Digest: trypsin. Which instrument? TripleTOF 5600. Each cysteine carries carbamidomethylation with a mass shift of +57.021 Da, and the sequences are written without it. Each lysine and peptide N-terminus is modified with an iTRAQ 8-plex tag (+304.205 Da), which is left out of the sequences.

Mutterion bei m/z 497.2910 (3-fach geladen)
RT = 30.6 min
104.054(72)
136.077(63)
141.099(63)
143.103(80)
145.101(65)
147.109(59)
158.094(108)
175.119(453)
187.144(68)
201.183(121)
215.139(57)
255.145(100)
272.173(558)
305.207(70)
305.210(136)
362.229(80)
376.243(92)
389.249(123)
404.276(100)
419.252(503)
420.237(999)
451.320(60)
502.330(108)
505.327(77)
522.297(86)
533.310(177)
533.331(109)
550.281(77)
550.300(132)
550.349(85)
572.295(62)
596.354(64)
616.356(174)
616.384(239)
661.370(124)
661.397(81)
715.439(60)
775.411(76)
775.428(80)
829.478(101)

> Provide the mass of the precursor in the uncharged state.
The expression (m/z − 1.00728) × 3 evaluates to 1488.851 Da.

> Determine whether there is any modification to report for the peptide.
Modifications to report: none.

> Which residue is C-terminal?
Arginine, R.

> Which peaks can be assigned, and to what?
- 175.119: y1 +R
- 389.249: y3 +TL
- 502.330: y4 +I
- 616.384: y5 +N
- 715.439: y6 +V
- 829.478: y7 +N
- 420.237: b1 +D
- 533.331: b2 +L
- 661.370: b3 +Q
- 775.428: b4 +N
- 158.094: y1-NH3
- 505.327: a2
- 187.144: internal IT-CO
- 215.139: internal IT
- 305.210: cleaved tag

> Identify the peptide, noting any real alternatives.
{"DLQNVNITLR": "secure"}

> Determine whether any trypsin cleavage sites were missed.
Zero.